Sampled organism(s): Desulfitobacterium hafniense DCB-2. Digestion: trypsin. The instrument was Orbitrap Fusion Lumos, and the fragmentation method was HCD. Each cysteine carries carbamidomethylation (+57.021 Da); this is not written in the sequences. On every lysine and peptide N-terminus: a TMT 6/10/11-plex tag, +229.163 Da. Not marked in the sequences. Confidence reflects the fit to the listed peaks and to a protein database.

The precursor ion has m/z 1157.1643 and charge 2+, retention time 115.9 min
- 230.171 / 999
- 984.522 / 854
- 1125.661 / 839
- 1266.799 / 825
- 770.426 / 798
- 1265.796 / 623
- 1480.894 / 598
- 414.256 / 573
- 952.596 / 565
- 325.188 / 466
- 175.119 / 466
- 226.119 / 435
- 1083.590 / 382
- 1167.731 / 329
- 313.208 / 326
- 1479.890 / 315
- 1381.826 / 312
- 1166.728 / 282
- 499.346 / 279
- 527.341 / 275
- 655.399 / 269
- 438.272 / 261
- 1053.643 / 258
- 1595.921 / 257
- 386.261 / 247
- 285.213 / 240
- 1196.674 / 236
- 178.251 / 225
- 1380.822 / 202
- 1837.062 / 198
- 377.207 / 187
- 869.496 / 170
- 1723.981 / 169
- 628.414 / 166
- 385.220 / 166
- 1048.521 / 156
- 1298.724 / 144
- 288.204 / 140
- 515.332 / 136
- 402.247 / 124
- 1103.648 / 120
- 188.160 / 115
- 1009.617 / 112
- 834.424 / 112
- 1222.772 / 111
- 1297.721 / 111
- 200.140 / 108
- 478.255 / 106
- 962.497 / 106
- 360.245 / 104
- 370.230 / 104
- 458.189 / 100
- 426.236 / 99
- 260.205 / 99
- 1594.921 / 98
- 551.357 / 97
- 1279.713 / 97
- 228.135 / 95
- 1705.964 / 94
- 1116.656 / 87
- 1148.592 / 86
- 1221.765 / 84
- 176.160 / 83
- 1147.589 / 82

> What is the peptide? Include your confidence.
1. M(+15.99)TIQDVDVITPQVLINIR [very strong]

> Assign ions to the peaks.
tag ion: 230.17
b(7)-CH4SO: 984.52
y(11)+i: 1266.80
b(5)-CH4SO: 770.43
y(11): 1265.80
b(2)-CH4SO: 414.26
y(8): 952.60
internal PQV: 325.19
y(1): 175.12
b(8)-CH4SO: 1083.59
y(10)+i: 1167.73
y(13): 1479.89
y(12)+i: 1381.83
y(10): 1166.73
b(3)-CH4SO: 527.34
b(4)-CH4SO: 655.40
internal PQVL: 438.27
y(9): 1053.64
b(9)-CH4SO: 1196.67
y(12): 1380.82
b(1): 377.21
b(6)-CH4SO: 869.50
y(5): 628.41
y(3)-NH3: 385.22
b(7): 1048.52
b(10)-CH4SO+i: 1298.72
y(2): 288.20
y(4): 515.33
y(3): 402.25
b(5): 834.42
b(10)-CH4SO: 1297.72
b(2): 478.26
internal QDVD: 458.19
internal TPQV: 426.24
y(14): 1594.92
internal PQVLI: 551.36
y(15)-NH3: 1705.96
b(8)+i: 1148.59
b(8): 1147.59

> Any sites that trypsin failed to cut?
No.

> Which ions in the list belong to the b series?
b1, b2, b5, b7 and b8.

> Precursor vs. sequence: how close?
Calculated m/z 1157.1561 implies an error of +7.1 ppm.

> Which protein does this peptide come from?
DNA-directed RNA polymerase subunit beta (rpoB, B8G1V8), residues 347 to 364.